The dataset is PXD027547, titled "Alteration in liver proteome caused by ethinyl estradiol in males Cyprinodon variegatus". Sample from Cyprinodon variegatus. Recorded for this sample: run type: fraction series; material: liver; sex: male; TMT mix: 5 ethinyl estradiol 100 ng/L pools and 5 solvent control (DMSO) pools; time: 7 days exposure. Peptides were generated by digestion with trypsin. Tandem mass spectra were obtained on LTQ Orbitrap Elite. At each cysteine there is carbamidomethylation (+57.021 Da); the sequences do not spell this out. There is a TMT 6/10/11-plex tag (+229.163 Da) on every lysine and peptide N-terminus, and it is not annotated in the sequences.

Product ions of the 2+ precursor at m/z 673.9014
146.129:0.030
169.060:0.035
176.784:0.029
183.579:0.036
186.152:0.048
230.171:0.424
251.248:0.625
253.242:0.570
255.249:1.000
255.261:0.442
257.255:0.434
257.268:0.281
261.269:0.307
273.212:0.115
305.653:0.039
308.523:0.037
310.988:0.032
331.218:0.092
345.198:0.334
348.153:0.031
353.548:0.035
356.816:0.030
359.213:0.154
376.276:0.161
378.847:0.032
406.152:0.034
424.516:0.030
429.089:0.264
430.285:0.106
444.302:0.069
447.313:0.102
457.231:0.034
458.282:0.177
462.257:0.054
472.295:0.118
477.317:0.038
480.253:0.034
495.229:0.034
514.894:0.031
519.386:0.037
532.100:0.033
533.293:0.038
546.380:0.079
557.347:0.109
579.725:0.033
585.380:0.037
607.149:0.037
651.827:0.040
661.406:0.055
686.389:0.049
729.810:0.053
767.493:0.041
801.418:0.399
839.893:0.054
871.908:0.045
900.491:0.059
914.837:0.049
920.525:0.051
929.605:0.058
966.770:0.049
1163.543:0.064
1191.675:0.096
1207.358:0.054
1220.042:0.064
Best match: DLVEDVAK
Estimated confidence: 60%
Other contenders: VEVEDVAK - 40%
Observed mass: 1345.788 Da
Annotation (best match): 376.276 = y(1), 447.313 = y(2), 546.380 = y(3), 661.406 = y(4), 345.198 = b(1), 458.282 = b(2), 557.347 = b(3), 686.389 = b(4), 801.418 = b(5), 900.491 = b(6), 430.285 = a(2), 230.171 = tag ion